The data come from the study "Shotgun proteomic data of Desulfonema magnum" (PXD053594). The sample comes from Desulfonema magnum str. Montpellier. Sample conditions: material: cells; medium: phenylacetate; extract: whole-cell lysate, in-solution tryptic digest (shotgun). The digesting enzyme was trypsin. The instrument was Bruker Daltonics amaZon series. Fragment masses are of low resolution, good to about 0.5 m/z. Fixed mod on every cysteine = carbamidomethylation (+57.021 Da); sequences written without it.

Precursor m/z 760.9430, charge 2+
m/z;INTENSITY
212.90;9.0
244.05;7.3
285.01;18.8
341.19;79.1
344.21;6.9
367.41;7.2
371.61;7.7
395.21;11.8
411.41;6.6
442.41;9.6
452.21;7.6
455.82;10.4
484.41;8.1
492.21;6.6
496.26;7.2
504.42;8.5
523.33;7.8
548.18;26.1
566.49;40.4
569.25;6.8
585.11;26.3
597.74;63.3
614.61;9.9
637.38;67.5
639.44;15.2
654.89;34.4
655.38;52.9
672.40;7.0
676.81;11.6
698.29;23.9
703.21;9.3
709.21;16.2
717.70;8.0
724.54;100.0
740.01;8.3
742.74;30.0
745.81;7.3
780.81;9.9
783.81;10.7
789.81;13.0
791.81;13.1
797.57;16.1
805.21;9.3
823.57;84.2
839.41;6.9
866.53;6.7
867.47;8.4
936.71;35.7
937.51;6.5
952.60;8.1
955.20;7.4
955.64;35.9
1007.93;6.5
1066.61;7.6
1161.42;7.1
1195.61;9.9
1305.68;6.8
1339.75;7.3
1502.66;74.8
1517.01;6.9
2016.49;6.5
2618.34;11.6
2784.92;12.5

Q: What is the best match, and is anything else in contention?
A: VLDGEAIVSAPKPPK
Estimated probability: 0.99

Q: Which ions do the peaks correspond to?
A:
b2 212.90
y2 244.05
y3 341.19
b4-H2O 367.41
y4-NH3 452.21
b5-H2O 496.26
y10 2+ 504.42
y5 566.49
y11 2+ 569.25
b6 585.11
y12 2+ 597.74
y6 637.38
b13 2+ 639.44
y13 2+ 654.89
b7 698.29
y7 724.54
b8 797.57
y8 823.57
b9-H2O 866.53
y9 936.71
b10 955.64
y10 1007.93

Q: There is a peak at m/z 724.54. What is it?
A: m/z 724.54: y7, the last 7 residues (SAPKPPK), charge 1+.

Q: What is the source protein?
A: Dehydratase domain-containing protein, MaoC-like (dnm_047770, A0A975BNJ6), residues 128 to 142.

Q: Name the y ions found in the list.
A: y2, y3, y5, y6, y7, y8, y9, y10, y11, y12 and y13.

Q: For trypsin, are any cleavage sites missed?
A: None were missed.